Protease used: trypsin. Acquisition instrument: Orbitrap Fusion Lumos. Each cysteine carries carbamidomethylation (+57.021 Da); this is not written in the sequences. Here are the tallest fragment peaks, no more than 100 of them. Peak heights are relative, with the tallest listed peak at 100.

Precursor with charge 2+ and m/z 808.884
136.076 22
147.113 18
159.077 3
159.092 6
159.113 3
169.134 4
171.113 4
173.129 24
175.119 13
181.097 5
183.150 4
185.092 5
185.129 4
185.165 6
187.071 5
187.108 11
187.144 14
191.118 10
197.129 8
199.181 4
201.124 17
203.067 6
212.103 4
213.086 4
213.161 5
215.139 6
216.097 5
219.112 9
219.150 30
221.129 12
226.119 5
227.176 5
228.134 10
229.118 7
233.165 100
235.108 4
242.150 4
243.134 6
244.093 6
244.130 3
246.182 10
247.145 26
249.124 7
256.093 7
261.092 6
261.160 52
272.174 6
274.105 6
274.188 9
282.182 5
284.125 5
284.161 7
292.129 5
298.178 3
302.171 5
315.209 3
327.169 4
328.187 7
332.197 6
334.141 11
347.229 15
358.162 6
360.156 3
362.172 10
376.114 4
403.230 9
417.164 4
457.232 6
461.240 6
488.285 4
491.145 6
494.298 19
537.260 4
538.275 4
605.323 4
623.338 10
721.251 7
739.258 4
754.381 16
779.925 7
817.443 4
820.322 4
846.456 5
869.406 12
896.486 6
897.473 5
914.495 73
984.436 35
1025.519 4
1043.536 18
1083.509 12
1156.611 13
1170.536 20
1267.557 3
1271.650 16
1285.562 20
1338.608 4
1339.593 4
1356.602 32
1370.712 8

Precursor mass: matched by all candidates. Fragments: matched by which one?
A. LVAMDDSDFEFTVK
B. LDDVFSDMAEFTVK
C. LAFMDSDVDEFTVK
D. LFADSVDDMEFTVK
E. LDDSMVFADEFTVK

D; LFADSVDDMEFTVK.

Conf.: 0.99
Peak identities:
147.113 → y1
233.165 → a2
246.182 → y2
256.093 → int ADS-H2O
261.160 → b2
274.105 → int ADS
332.197 → b3
334.141 → int FAD
347.229 → y3
417.164 → int DSVD
491.145 → int DDME
494.298 → y4
623.338 → y5
754.381 → y6
869.406 → y7
984.436 → y8
1083.509 → y9
1170.536 → y10
1267.557 → y11-H2O
1285.562 → y11
1356.602 → y12